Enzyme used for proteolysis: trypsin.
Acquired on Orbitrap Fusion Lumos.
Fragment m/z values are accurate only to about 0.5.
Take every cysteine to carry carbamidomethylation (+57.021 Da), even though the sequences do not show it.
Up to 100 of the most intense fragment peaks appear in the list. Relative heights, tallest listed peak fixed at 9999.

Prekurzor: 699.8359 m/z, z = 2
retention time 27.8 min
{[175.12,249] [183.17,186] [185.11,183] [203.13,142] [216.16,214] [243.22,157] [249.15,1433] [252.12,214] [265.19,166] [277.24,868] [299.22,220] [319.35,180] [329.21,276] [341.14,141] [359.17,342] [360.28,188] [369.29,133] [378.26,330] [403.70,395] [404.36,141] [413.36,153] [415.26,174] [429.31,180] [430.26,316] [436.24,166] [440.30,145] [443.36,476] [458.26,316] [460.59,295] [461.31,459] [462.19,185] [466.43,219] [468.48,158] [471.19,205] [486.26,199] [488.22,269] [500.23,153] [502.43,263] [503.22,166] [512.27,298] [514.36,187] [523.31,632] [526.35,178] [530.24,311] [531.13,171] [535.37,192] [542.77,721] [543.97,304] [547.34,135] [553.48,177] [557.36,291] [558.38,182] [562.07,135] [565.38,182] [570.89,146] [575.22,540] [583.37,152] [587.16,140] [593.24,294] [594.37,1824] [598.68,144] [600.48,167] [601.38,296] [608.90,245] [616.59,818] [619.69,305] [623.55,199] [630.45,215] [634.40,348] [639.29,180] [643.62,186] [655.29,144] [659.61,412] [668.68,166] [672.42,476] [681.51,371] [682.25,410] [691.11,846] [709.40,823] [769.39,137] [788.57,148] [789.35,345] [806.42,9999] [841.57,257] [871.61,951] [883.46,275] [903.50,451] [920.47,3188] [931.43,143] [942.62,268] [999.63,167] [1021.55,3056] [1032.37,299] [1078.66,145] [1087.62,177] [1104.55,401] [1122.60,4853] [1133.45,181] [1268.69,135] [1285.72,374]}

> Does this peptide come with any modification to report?
Nope.

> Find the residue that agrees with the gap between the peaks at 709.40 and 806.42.
The observed gap, 97.02, agrees with the residue mass of proline (P), 97.05.

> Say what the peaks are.
175.12  y1
249.15  a2
277.24  b2
378.26  b3
461.31  b4-H2O
462.19  b4-H2O isotope
466.43  y4
523.31  y5
593.24  b5
594.37  y6
672.42  b6-H2O
691.11  precursor-H2O²⁺
709.40  y7
789.35  y8-NH3
806.42  y8
903.50  y9-NH3
920.47  y9
1021.55  y10
1104.55  y11-H2O
1122.60  y11
1285.72  y12

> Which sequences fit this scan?
#1 LYTTNPDAGFGSR 0.99

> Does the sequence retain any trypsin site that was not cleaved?
Count: 0.

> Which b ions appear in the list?
b2, b3 and b5.

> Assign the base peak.
m/z 806.42: y8, the last 8 residues (PDAGFGSR), charge 1+.